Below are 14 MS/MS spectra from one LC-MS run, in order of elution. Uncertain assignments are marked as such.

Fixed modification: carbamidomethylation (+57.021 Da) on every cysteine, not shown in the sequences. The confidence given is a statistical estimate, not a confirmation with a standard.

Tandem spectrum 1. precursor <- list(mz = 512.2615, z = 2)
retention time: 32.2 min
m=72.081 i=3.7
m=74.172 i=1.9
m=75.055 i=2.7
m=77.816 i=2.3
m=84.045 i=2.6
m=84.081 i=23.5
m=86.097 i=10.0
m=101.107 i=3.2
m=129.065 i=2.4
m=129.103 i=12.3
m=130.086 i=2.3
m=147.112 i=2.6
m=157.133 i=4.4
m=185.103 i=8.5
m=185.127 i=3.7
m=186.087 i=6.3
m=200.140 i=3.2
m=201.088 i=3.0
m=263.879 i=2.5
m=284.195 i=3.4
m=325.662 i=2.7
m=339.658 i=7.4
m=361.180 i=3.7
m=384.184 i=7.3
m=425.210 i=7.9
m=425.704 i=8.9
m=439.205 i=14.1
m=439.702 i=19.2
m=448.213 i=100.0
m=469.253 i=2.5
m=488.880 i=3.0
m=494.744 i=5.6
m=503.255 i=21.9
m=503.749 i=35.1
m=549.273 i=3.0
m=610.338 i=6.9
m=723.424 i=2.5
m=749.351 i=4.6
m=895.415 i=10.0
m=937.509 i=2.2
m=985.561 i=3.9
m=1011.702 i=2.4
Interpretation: unidentified

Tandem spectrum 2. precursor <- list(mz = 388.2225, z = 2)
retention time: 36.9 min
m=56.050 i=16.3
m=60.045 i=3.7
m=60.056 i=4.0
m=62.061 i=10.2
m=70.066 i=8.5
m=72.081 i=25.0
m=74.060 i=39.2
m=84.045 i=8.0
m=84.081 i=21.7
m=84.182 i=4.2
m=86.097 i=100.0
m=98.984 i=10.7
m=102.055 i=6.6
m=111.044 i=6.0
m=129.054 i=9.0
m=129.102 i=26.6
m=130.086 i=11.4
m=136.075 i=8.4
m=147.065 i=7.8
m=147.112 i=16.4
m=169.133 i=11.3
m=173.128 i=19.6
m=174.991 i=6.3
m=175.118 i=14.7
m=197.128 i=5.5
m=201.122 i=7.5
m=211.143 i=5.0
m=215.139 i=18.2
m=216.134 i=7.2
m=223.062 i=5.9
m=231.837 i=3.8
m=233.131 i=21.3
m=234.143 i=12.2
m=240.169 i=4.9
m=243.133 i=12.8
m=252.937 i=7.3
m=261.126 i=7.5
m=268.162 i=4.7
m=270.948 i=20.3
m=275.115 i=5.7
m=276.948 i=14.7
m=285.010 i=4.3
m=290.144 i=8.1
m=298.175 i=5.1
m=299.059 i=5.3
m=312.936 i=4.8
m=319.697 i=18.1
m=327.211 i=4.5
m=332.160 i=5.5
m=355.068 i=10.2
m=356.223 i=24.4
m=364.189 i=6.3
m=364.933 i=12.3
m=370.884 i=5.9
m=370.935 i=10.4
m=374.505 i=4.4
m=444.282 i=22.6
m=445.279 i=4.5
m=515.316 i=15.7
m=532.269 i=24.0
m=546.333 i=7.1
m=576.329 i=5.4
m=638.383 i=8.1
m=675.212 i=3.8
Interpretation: TVMTVPK
Estimated probability: 0.25
Alternative assignments: M(ox)LAPLSK - 0.15
More than one peptide fits the precursor and some of the fragments.
Peaks accounted for for the leading candidate: {"147.11": "y1+", "444.28": "y4+", "201.12": "b2+", "332.16": "b3+", "532.27": "b5+", "129.10": "y1-H2O+", "130.09": "y1-NH3+", "74.06": "a1+", "173.13": "a2+", "298.18": "internal TVP", "70.07": "imm P", "72.08": "imm V", "84.08": "imm K-NH3"}

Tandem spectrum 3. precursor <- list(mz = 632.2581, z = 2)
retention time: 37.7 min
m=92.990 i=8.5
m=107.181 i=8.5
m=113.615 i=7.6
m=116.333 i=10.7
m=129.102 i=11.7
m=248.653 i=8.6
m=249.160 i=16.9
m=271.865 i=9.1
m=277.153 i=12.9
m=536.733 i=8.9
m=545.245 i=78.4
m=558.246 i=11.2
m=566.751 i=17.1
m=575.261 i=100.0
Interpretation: unknown

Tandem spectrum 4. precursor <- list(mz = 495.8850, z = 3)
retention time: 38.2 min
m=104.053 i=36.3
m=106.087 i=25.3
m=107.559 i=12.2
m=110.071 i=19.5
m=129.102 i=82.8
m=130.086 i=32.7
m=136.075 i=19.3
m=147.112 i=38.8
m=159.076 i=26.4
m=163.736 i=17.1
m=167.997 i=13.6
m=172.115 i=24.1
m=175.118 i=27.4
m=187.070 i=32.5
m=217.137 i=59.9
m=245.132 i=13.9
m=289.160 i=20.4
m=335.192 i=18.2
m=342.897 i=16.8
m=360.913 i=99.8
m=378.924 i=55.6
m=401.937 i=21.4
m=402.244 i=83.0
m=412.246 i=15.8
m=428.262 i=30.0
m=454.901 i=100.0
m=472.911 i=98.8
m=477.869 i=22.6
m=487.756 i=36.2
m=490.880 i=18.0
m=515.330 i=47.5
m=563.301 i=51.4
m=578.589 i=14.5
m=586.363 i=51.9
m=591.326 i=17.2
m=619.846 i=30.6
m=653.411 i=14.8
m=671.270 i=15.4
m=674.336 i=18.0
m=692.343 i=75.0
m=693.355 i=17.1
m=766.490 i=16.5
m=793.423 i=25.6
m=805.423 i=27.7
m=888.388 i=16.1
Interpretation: no peptide assigned

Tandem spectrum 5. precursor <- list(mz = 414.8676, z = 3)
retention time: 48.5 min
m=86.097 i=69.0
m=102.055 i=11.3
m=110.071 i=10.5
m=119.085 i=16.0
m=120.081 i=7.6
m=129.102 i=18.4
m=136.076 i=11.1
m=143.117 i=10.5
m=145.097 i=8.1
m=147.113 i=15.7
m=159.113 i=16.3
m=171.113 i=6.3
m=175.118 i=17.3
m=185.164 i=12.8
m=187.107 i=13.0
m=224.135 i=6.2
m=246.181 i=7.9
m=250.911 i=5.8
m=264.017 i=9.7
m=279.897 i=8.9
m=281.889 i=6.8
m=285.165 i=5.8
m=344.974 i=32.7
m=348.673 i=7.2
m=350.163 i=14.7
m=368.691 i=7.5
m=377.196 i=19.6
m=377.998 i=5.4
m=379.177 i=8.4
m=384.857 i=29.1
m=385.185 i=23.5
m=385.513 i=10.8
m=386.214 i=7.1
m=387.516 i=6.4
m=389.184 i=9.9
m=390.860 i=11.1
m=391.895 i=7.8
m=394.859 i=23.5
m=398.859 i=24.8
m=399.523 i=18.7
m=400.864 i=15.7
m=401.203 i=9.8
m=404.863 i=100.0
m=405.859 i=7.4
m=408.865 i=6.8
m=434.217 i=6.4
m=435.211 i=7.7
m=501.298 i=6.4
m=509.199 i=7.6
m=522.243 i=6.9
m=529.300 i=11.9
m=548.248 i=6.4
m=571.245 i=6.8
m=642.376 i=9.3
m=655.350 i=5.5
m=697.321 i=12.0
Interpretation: no reliable match

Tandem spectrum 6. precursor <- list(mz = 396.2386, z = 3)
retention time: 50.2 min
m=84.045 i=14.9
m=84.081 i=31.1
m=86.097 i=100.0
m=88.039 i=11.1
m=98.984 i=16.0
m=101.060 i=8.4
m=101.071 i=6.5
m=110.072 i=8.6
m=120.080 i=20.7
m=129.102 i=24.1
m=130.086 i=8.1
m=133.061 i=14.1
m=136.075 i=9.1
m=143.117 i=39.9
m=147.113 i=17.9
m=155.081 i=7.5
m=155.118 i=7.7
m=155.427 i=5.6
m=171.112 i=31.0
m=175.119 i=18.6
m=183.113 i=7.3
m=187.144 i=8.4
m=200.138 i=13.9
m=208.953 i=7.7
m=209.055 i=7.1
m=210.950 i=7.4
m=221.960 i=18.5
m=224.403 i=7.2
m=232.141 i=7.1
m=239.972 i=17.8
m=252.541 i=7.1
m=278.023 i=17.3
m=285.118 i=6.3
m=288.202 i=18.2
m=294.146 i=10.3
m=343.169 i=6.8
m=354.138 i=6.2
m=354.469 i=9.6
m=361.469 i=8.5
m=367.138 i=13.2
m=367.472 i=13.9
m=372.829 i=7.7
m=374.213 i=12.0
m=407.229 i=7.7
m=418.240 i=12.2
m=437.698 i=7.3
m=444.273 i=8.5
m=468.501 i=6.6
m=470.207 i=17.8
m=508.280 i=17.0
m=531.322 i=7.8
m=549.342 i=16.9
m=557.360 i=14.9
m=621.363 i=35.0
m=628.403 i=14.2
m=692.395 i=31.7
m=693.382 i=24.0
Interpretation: no peptide assigned

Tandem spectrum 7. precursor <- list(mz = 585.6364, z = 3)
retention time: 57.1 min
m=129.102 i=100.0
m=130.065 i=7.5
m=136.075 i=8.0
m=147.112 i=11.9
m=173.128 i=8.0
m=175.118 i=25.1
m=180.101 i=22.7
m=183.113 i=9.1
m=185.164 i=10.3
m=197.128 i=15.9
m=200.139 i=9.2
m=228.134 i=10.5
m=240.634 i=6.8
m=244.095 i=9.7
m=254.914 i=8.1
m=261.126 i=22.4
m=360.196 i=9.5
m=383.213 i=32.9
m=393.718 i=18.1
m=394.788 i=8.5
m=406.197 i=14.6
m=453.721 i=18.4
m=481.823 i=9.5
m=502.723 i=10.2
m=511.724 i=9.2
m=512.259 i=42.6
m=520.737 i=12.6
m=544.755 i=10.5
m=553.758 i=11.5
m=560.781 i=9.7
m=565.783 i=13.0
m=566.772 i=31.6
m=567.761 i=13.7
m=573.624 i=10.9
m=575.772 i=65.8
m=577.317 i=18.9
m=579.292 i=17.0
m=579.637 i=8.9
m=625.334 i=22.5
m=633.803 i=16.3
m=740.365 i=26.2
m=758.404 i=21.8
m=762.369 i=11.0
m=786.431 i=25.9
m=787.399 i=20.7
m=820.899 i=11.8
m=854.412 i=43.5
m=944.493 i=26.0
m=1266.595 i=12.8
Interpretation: none found

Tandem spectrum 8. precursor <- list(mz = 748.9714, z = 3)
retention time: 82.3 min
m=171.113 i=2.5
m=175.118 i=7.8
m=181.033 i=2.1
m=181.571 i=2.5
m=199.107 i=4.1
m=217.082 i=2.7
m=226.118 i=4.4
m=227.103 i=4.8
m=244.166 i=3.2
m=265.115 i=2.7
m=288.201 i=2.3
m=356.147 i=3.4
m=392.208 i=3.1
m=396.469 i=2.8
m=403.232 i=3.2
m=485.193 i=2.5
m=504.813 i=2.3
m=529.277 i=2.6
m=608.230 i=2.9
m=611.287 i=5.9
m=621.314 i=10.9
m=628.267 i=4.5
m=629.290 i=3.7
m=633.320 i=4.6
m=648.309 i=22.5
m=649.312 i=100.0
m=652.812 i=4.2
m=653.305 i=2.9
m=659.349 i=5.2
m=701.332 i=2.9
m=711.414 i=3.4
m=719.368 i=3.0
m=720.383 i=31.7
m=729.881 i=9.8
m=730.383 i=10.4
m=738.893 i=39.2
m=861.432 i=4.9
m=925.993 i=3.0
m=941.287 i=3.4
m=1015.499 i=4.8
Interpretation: no confident match

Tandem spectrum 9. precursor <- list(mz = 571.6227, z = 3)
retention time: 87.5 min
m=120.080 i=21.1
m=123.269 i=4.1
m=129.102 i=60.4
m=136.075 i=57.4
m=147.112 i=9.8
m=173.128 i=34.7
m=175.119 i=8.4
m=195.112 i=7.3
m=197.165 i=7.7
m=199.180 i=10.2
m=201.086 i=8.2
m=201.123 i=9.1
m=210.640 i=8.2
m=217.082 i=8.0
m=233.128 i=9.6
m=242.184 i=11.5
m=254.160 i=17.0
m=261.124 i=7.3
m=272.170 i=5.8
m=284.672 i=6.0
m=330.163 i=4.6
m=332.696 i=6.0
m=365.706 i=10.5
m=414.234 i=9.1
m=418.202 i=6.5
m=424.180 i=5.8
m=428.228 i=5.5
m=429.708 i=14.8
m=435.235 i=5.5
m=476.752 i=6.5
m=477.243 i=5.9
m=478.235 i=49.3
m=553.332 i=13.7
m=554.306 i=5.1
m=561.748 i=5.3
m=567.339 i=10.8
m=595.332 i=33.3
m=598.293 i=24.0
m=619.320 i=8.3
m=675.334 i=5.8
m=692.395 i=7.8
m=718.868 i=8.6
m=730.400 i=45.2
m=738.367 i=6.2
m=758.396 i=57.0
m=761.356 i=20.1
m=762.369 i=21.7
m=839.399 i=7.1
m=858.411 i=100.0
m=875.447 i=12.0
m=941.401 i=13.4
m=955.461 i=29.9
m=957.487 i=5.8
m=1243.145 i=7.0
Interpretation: no peptide assigned

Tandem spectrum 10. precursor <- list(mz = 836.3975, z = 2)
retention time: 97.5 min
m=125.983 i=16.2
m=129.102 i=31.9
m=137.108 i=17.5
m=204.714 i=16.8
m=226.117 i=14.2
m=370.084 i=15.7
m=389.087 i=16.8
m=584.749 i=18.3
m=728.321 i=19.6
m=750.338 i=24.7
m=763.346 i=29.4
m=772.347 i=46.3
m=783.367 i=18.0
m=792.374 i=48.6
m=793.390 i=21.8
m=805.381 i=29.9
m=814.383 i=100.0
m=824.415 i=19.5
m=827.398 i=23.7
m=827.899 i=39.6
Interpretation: QAPGPARDYSQYYR
Estimated probability: 0.50
Peaks accounted for: {"793.39": "b8+", "827.40": "precursor-H2O++", "827.90": "precursor-NH3++"}

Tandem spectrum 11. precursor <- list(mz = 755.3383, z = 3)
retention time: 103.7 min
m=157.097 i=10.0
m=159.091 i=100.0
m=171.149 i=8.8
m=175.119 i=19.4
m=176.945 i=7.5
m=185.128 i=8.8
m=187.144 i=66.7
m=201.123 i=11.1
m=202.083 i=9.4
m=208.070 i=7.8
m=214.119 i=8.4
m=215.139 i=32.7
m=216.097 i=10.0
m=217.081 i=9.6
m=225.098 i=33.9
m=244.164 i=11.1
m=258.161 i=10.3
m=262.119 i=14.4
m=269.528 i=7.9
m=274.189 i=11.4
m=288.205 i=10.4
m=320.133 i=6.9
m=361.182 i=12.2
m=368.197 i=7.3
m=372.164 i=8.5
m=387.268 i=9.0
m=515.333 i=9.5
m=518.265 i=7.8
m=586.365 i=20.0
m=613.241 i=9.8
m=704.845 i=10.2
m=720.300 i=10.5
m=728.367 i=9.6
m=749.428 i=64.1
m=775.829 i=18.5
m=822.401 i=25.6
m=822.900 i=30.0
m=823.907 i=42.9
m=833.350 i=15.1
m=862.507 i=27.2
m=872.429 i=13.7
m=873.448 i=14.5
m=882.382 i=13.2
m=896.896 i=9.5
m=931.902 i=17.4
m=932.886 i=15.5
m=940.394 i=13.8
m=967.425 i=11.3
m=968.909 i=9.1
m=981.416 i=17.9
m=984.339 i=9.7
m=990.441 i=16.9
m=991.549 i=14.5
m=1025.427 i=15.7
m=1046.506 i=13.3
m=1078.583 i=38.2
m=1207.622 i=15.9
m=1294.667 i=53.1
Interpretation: none found

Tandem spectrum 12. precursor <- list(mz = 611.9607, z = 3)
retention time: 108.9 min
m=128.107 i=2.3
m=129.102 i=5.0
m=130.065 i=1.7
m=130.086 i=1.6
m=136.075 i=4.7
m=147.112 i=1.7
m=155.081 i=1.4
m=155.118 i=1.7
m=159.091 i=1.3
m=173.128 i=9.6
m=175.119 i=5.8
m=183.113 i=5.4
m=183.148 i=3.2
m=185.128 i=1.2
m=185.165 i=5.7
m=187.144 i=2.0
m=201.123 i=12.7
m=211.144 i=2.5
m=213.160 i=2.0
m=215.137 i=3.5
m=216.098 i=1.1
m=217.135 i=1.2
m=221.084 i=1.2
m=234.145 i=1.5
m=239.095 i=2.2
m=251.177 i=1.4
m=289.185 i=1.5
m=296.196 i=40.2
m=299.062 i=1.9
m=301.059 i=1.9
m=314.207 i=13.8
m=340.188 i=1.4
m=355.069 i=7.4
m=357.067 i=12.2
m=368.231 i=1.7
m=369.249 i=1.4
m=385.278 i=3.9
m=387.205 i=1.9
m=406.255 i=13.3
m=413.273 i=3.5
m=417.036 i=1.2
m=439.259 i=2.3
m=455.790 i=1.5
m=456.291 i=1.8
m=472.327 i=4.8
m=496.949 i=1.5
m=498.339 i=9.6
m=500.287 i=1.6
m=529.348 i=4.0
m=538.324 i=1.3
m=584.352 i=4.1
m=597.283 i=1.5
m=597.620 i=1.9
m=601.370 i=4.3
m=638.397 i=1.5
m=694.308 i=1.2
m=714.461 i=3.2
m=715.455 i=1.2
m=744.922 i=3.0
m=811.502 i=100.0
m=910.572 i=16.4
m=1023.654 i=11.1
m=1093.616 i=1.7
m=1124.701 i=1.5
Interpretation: not identified

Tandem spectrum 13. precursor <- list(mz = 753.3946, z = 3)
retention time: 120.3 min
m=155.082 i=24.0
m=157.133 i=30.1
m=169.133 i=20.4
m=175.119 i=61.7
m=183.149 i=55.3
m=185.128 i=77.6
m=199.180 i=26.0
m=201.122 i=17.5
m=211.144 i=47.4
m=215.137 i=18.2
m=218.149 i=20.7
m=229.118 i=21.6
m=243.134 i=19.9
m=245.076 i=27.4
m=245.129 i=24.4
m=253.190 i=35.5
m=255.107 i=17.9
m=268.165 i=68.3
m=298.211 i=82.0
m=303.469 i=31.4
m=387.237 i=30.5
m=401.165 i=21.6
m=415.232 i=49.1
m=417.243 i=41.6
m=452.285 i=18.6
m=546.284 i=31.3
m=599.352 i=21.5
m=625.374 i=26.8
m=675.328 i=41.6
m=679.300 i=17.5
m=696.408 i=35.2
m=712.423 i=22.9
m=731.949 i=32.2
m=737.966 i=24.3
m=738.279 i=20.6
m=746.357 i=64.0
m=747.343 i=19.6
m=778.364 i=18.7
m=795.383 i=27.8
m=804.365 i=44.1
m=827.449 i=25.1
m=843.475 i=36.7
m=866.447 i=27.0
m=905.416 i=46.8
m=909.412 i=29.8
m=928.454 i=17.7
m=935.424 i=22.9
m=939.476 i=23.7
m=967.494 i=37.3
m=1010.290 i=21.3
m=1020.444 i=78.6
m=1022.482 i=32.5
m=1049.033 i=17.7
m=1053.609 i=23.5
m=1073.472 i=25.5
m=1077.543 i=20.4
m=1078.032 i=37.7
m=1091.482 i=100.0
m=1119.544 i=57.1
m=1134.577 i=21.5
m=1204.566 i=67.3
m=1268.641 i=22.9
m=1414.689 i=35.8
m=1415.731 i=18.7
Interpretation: not identified

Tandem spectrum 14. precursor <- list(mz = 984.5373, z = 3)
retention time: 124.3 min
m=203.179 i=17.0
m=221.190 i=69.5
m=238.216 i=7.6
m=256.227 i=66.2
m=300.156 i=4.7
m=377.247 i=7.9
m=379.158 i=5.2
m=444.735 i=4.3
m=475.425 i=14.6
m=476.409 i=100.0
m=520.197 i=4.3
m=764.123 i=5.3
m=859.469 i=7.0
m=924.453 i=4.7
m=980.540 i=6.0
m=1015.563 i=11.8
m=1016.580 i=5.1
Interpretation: no reliable match

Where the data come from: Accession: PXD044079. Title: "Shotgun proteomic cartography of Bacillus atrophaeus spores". Organism of origin: Bacillus atrophaeus ATCC 9372. Sample details: strain: ATCC 9372; material: spores; extract: SDS-PAGE single band, trypsin digest. Digestion was done with trypsin. The instrument used was Q Exactive HF.